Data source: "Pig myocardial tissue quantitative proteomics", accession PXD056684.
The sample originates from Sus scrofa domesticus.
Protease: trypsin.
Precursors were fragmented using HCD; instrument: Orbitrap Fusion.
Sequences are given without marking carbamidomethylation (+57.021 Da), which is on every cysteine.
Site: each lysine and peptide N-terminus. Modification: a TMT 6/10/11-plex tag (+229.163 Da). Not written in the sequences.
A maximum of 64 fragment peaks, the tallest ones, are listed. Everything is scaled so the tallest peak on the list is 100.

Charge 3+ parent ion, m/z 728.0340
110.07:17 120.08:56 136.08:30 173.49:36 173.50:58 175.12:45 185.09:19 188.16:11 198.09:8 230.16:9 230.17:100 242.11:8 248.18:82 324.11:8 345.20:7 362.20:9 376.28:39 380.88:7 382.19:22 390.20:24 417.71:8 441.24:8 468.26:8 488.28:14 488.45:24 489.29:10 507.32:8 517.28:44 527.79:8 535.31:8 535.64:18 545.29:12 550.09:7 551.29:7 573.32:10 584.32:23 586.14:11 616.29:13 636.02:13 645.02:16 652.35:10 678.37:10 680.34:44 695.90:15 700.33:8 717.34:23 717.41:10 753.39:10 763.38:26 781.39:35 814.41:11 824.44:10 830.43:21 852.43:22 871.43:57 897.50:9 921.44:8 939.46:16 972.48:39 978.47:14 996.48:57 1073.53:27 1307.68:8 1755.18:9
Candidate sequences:
  GTEYTASGLTTGTEYVFR, probability 99%
Chemical formula: C94[13C]4H149N22[15N]O33; Precursor error: +0.4 ppm; Intensity explained: 50%; Cleavages seen: 12 of 17; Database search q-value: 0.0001; Precursor neutral mass: 2181.080 Da
Ions assigned:
110.07 17 none
120.08 56 imm F
136.08 30 imm Y
173.49 36 none
173.50 58 none
175.12 45 y1
185.09 19 none
188.16 11 none
198.09 8 none
230.16 9 none
230.17 100 whole tag
242.11 8 none
248.18 82 none
324.11 8 none
345.20 7 none
362.20 9 none
376.28 39 none
380.88 7 none
382.19 22 none
390.20 24 none
417.71 8 none
441.24 8 none
468.26 8 none
488.28 14 none
488.45 24 none
489.29 10 a3
507.32 8 none
517.28 44 b3
527.79 8 none
535.31 8 none
535.64 18 none
545.29 12 none
550.09 7 none
551.29 7 none
573.32 10 none
584.32 23 y4
586.14 11 none
616.29 13 none
636.02 13 none
645.02 16 none
652.35 10 a4
678.37 10 none
680.34 44 b4
695.90 15 none
700.33 8 none
717.34 23 none
717.41 10 none
753.39 10 a5
763.38 26 b5-H2O
781.39 35 b5
814.41 11 y6
824.44 10 a6
830.43 21 none
852.43 22 b6
871.43 57 y7
897.50 9 none
921.44 8 none
939.46 16 b7
972.48 39 y8
978.47 14 b8-H2O
996.48 57 b8
1073.53 27 y9
1307.68 8 none
1755.18 9 none